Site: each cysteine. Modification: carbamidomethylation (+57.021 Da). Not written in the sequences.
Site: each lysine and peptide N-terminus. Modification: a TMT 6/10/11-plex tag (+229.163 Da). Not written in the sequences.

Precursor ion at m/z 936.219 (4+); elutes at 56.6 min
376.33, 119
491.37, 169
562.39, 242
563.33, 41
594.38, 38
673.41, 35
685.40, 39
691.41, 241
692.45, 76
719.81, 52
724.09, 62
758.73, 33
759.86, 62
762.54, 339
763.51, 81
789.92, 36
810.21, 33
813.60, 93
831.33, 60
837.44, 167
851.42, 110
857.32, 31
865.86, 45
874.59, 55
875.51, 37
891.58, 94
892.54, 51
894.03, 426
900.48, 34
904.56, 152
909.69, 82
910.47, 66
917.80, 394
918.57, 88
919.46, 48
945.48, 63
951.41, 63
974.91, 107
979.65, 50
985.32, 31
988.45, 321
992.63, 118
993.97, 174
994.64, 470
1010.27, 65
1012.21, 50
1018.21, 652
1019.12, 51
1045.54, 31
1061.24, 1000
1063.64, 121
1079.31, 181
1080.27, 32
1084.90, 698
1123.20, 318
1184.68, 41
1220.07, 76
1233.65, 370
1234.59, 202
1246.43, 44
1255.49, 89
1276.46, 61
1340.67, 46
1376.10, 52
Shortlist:
1. DSASQGTGQGDPGPAAGHHAQPLALQATEAEADK - firm
Formula: C151[13C]8H251N45[15N]2O57
Bond coverage: 13 of 33
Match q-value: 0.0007
Protein: Centrosomal protein of 152 kDa (CEP152, O94986)
Position in protein: 1124-1157
Residues the ladder does not order: D1-D11, P12-H19, A20-Q21, P22-A24
Fragment ions: [(376.33, "y1"), (491.37, "y2"), (562.39, "y3"), (691.41, "y4"), (762.54, "y5"), (891.58, "y6"), (992.63, "y7"), (1063.64, "y8"), (1255.49, "y23++"), (837.44, "y23+++"), (1233.65, "b11"), (979.65, "b19++"), (1079.31, "b21++"), (813.60, "b24+++"), (851.42, "b25+++"), (894.03, "b26+++"), (917.80, "b27+++"), (994.64, "b29+++"), (1018.21, "b30+++"), (1061.24, "b31+++"), (1084.90, "b32+++"), (1123.20, "b33+++"), (673.41, "y4-H2O"), (874.59, "y6-NH3"), (563.33, "y3 isotope"), (692.45, "y4 isotope"), (763.51, "y5 isotope"), (875.51, "y6-NH3 isotope"), (892.54, "y6 isotope"), (1234.59, "b11 isotope")]

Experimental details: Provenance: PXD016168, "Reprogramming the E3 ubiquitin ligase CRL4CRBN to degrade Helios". The sample was sourced from Homo sapiens. The study develops small-molecule molecular glues that reprogram the CRL4-CRBN E3 ligase to degrade the Treg transcription factor Helios. Global proteomics in Jurkat cells treated with DMSO (triplicate) or 1 µM of compound ALV1 or ALV2 for 4 hours assesses degradation selectivity, with all conditions multiplexed in one TMT 11-plex pool analysed as 24 fractions. Recorded for this sample: run type: fraction series; strain: Jurkat; material: cells; health: T-cell acute lymphoblastic leukemia cell line; time: 4 hours; tmt channels: vehicle (DMSO) x3, ALV1 1 µM, ALV2 1 µM; fraction: 16. The protease here was trypsin. Precursors were fragmented using CID; instrument: Orbitrap Fusion Lumos. Fragment masses are of low resolution, good to about 0.5 m/z.